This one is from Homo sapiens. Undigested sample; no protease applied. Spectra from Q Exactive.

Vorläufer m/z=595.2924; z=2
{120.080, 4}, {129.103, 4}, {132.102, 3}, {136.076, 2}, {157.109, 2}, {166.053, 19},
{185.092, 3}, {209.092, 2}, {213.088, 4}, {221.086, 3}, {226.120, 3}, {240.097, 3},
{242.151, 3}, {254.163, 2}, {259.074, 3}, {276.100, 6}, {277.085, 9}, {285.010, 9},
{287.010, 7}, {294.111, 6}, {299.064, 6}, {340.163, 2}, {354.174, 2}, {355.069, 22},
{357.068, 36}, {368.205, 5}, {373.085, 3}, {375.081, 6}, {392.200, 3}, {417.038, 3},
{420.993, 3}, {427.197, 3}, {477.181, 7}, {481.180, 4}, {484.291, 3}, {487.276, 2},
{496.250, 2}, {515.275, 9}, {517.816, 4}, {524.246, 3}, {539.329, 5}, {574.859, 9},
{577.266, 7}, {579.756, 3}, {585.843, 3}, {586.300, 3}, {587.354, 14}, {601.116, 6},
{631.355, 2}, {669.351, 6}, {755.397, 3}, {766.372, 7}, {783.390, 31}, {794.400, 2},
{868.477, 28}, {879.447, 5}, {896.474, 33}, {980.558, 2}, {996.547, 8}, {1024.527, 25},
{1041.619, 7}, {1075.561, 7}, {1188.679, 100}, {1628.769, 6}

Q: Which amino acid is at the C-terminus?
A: The residue is methionine (M).

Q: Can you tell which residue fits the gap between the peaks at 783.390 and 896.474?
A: Delta = 113.084; match: leucine or isoleucine (L/I) (residue mass 113.084).

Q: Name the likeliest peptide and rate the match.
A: NPRFPGNLQM(ox) (99%)

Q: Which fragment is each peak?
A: imm F 120.080; y(1) 166.053; y(2)-H2O 276.100; y(2)-NH3 277.085; y(2) 294.111; b(3) 368.205; b(7)++ 392.200; a(4) 487.276; b(4) 515.275; b(6) 669.351; a(7) 755.397; b(7)-NH3 766.372; b(7) 783.390; a(8) 868.477; b(8)-NH3 879.447; b(8) 896.474; b(9) 1024.527

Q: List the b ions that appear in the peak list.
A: b3, b4, b6, b7, b8 and b9.

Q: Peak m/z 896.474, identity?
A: For m/z 896.474, the assignment is b(8): the first 8 residues (NPRFPGNL), charge 1+.